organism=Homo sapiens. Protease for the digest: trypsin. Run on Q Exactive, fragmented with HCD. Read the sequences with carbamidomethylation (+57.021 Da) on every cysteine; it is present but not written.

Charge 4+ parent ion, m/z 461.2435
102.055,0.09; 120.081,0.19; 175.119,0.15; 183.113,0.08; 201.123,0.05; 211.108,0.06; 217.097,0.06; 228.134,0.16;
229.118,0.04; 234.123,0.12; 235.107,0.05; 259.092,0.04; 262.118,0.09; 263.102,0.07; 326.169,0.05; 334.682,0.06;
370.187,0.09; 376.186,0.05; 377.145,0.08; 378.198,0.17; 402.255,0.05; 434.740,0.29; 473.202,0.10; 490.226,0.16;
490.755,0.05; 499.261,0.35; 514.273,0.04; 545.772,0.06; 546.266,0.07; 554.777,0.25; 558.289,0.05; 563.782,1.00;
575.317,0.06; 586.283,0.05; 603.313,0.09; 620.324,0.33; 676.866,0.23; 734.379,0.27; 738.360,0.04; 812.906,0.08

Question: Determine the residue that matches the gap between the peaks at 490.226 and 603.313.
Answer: The residue matching the gap of 113.087 is leucine or isoleucine (L/I), residue mass 113.084.

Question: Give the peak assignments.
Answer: 102.055 imm. E | 120.081 imm. F | 175.119 y1 | 183.113 internal LS-H2O | 201.123 internal LS | 211.108 b2-NH3 | 228.134 b2 | 229.118 internal DL | 234.123 internal NF-CO | 235.107 internal FD-CO | 259.092 internal Q[Deamidated]E | 262.118 internal NF | 263.102 internal FD | 326.169 y5-NH3(2+) | 334.682 y5(2+) | 376.186 internal FDL | 377.145 internal NFD | 378.198 y6(2+) | 402.255 y3 | 434.740 y7(2+) | 473.202 b4-NH3 | 490.226 b4 | 499.261 y8(2+) | 514.273 y4-NH3 | 554.777 y9-H2O(2+) | 563.782 y9(2+) | 575.317 a5 | 586.283 b5-NH3 | 603.313 b5 | 620.324 y10(2+) | 676.866 y11(2+) | 734.379 y12(2+) | 738.360 y6-NH3

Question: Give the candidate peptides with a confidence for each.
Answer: LNFDLIQ[Deamidated]ELSHEARR
Match probability: 99%
Could also be: none close